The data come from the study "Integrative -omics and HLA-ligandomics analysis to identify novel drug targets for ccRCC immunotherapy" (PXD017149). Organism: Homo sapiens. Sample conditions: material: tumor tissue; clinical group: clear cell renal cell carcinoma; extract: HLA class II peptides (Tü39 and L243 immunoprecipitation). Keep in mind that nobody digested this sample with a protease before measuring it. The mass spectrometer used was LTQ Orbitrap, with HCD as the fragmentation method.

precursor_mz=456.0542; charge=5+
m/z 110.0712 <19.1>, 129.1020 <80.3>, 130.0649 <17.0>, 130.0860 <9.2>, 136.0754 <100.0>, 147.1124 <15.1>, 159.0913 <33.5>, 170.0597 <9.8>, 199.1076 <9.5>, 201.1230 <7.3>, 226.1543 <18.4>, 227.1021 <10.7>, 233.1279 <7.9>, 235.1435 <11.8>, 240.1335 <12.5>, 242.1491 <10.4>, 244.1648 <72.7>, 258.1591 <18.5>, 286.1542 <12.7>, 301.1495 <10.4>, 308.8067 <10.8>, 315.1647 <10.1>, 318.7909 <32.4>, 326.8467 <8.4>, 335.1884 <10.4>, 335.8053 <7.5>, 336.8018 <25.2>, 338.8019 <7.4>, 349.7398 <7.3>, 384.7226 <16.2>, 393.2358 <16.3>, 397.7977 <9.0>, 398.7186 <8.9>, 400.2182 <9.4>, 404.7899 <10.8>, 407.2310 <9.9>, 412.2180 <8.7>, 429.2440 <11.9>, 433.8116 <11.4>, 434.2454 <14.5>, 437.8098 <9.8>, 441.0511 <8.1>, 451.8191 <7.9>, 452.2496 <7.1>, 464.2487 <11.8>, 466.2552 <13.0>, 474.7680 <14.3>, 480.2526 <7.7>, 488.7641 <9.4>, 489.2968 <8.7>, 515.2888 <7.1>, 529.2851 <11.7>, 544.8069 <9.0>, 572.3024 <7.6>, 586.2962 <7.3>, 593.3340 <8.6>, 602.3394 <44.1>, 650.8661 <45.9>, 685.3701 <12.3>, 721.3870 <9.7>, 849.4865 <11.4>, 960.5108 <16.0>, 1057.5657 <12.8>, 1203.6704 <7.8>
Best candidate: KGDKVWVYPPEKKEKGYPK
Conf.: confident
PTMs: none
Formula: C108H166N26O28
Theoretical neutral mass: 2275.2365 Da
Precursor error: -0.8 ppm
Bonds covered: 10 of 18
Protein match: Hemopexin (HPX, P02790)
Interpreted peaks:
129.1020  y1-H2O
130.0860  y1-NH3
136.0754  imm. Y
147.1124  y1
159.0913  imm. W
199.1076  internal-PE-CO
226.1543  y2-H2O
227.1021  internal-PE
244.1648  y2
258.1591  internal-VW-CO
286.1542  internal-VW
301.1495  b3
315.1647  internal-EKG
398.7186  b7-NH3++
400.2182  internal-GDKV
407.2310  y3
412.2180  b4-NH3
429.2440  b4
434.2454  y11+++
452.2496  internal-PPEK
464.2487  y4
480.2526  b8-NH3++
488.7641  b8++
544.8069  y9-H2O++
593.3340  y10-H2O++
602.3394  y10++
650.8661  y11++
721.3870  y6
849.4865  y7
1203.6704  y10